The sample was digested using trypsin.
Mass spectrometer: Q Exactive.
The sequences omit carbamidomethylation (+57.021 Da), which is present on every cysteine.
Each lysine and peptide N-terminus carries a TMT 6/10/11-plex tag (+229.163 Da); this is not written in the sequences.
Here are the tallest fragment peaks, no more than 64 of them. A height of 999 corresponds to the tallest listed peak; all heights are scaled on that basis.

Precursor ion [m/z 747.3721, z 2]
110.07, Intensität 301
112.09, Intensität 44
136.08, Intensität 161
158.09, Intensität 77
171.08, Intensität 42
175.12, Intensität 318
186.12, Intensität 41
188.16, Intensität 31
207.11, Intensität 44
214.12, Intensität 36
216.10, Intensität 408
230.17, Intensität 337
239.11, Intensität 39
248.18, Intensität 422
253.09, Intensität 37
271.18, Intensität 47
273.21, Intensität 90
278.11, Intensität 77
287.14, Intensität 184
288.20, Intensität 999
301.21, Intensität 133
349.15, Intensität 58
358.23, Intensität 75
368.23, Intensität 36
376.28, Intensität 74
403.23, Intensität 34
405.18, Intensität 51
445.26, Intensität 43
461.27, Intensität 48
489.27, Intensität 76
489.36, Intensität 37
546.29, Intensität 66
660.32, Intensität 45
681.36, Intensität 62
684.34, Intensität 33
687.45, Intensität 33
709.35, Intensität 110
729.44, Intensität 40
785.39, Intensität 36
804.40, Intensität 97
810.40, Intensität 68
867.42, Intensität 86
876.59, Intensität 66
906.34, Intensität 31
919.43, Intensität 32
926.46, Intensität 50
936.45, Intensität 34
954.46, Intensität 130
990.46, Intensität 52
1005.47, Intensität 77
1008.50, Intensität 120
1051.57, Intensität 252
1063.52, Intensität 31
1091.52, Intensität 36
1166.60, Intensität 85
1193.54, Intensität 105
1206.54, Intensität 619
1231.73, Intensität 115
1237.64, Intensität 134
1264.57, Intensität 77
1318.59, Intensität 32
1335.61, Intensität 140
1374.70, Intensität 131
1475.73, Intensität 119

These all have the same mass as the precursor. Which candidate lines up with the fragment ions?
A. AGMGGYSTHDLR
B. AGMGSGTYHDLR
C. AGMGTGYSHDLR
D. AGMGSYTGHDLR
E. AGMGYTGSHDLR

E; AGMGYTGSHDLR. Matched b and y ions: 13 for A, 14 for B, 14 for C, 13 for D and 18 for E.

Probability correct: 0.99
Interpreted peaks:
110.07 H immonium
112.09 R-NH3 immonium
136.08 Y immonium
158.09 y1-NH3
175.12 y1
230.17 whole tag
253.09 internal-HD
271.18 y2-NH3
273.21 a1
288.20 y2
301.21 b1
358.23 b2
403.23 y3
461.27 a3
489.27 b3
546.29 b4
660.32 b11^2
681.36 a5
684.34 y6
709.35 b5
785.39 y7
810.40 b6
867.42 b7
926.46 a8
936.45 b8-H2O
954.46 b8
1005.47 y9
1063.52 a9
1091.52 b9
1193.54 y11
1206.54 b10